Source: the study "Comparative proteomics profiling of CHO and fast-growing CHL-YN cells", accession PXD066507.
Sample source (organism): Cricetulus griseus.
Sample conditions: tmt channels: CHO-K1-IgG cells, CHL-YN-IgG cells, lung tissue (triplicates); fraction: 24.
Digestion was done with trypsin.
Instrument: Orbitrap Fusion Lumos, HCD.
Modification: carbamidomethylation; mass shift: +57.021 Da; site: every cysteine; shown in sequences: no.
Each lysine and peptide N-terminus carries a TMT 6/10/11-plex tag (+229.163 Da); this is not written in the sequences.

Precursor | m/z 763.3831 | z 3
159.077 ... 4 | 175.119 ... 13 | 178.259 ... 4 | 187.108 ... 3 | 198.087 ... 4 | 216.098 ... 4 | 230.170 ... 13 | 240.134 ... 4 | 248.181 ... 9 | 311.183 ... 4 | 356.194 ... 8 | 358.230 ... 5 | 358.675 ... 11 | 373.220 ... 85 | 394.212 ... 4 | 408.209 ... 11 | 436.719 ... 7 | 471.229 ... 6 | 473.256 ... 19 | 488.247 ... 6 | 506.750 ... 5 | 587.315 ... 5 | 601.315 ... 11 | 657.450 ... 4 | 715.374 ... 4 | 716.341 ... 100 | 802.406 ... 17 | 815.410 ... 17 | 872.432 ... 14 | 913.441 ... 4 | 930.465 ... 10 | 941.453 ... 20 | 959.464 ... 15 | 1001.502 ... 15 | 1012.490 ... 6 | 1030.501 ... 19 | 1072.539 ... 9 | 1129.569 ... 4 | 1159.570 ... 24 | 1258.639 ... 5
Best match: GADQDVGSAVSAAQSQVDPTR
Confidence in the match: high
Alternatives: none close
Modifications: only the fixed ones; Error: +1.4 ppm; Matched intensity: 87%; Cleavages seen: 18 of 20; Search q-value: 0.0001; Taxon: Cricetulus griseus
Annotated peaks:
- y1+ +R, 175.119
- y3+ +PT, 373.220
- y4+ +D, 488.247
- y5+ +V, 587.315
- y6+ +Q, 715.374
- y7+ +S, 802.406
- y8+ +Q, 930.465
- y9+ +A, 1001.502
- y10+ +A, 1072.539
- y11+ +S, 1159.570
- y12+ +V, 1258.639
- b2+ +GA, 358.230
- b3+ +D, 473.256
- b4+ +Q, 601.315
- b5+ +D, 716.341
- b6+ +V, 815.410
- b7+ +G, 872.432
- b8+ +S, 959.464
- b9+ +A, 1030.501
- b10+ +V, 1129.569
- y3-NH3+, 356.194
- y8-NH3+, 913.441
- b8-H2O+, 941.453
- b9-H2O+, 1012.490
- SA internal, 159.077
- VS internal, 187.108
- QS-H2O internal, 198.087
- QS internal, 216.098
- tag ion, 230.170